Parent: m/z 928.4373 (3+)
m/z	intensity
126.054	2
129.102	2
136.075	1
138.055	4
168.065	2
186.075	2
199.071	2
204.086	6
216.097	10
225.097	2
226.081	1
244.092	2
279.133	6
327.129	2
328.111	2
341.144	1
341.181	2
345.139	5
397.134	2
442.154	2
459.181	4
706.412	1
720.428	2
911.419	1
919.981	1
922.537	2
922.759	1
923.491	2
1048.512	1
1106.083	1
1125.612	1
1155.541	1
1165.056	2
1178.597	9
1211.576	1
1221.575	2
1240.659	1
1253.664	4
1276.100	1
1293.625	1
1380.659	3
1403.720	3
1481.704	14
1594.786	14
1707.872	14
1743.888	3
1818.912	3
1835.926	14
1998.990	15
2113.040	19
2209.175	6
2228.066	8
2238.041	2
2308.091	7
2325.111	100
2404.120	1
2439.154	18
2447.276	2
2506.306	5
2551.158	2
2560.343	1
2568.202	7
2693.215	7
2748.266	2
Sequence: TNENPDNYQLITSDASNIRNSNFR, firm, 99%
Chemical formula: C115H179N37O44; Calculated mass: 2782.2907 Da; Error: -0.2 ppm; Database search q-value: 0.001; Precursor neutral mass: 2782.290 Da; Residues the ladder does not order: T1-N2, A15-R24
Ions assigned:
ion	m/z
Imm-Y	136.075
b2-NH3	199.071
b2	216.097
int NE-H2O	226.081
int NE	244.092
b3-H2O	327.129
b3-NH3	328.111
int ENP	341.144
b3	345.139
b4-NH3	442.154
b4	459.181
precursor-NH3+++	922.759
y18-NH3++	1048.512
y10	1178.597
y21-NH3++	1211.576
y22-NH3++	1276.100
y11	1293.625
y12	1380.659
y13	1481.704
y14	1594.786
y15	1707.872
y16-NH3	1818.912
y16	1835.926
y17	1998.990
y18	2113.040
y19	2228.066
y20-NH3	2308.091
y20	2325.111
y21	2439.154
y22-NH3	2551.158
y22	2568.202

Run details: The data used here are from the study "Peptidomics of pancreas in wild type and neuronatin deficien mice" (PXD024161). The sample analysed here came from Mus musculus. The peptides were not produced by a protease digestion step. Acquisition was done on Q Exactive.